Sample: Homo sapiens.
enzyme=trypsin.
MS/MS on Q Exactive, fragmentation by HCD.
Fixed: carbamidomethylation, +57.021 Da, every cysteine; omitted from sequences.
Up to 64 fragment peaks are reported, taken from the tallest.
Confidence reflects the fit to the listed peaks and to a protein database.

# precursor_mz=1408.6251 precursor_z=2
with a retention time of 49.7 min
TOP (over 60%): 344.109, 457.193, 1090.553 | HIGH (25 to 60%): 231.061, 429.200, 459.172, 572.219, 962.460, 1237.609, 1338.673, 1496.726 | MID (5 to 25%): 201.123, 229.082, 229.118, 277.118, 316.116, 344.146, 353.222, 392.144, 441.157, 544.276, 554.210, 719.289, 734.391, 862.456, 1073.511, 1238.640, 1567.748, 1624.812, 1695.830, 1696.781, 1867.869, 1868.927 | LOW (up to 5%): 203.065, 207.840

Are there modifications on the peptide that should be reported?
Yes, it has acetylation on the N-terminus.

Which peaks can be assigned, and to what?
201.123: int DL-CO
203.065: int DD-CO
229.082: b2
229.118: int DL
231.061: int DD
277.118: int FE
316.116: a3
344.109: b3
344.146: int DDL
392.144: int DFE
429.200: a4
457.193: b4
459.172: int DDLD
554.210: b5-H2O
572.219: b5
719.289: b6
734.391: y6
862.456: y7
1073.511: y9-NH3
1090.553: y9
1237.609: y10
1338.673: y11
1496.726: y13
1567.748: y14
1624.812: y15
1695.830: y16
1867.869: y18

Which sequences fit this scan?
#1 [Acetyl]-ADDLDFETGDAGASATFPMQCSALRK: 99%

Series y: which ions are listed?
y6, y7, y9, y10, y11, y13, y14, y15, y16 and y18.

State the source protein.
Eukaryotic translation initiation factor 5A-1 (EIF5A, P63241), residues 2 to 27; the same sequence is also encoded elsewhere (other genes: 1).